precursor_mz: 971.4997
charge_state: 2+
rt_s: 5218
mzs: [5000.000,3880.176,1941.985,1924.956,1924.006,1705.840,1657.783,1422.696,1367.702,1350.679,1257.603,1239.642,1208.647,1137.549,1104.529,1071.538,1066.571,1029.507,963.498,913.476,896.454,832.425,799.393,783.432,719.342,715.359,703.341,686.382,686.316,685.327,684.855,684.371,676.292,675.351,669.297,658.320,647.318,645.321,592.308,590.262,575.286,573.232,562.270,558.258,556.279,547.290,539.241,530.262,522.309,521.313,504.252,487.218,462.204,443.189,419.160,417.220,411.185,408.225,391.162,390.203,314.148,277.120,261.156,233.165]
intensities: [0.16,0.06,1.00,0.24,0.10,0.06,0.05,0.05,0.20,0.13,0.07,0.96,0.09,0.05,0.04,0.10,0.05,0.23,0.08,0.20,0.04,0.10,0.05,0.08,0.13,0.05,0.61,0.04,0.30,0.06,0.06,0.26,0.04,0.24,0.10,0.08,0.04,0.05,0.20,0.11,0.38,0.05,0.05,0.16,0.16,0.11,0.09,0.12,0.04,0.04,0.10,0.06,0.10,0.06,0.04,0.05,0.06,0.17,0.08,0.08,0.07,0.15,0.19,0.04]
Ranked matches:
1. LFENAQPIDMVYINFK (confident)
Formula: C91H136N20O25S
Monoisotopic mass: 1940.9706 Da
Intensity explained: 70%
Cleavages seen: 10 of 15
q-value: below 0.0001
Peak assignments: 233.165 [a2] | 261.156 [b2] | 277.120 [FE internal] | 314.148 [NAQ internal] | 390.203 [b3] | 391.162 [FEN internal] | 408.225 [y3] | 443.189 [ENAQ internal] | 487.218 [b4-17] | 504.252 [b4] | 521.313 [y4] | 547.290 [a5] | 556.279 [PIDMV internal] | 558.258 [b5-17] | 575.286 [b5] | 675.351 [y11-18^2] | 684.371 [y5] | 685.327 [b6-18] | 686.316 [b6-17] | 703.341 [b6] | 719.342 [PIDMVY internal] | 783.432 [y6] | 896.454 [b8-17] | 913.476 [b8] | 1029.507 [y8] | 1239.642 [y10] | 1350.679 [y11-17] | 1367.702 [y11] | 1941.985 [precursor]

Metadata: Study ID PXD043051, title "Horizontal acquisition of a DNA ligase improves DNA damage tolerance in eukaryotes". The biological source of the sample is Adineta vaga. The sample: material: whole animal soluble protein extract. The digestion used trypsin. The experiment used timsTOF Pro as its mass spectrometer.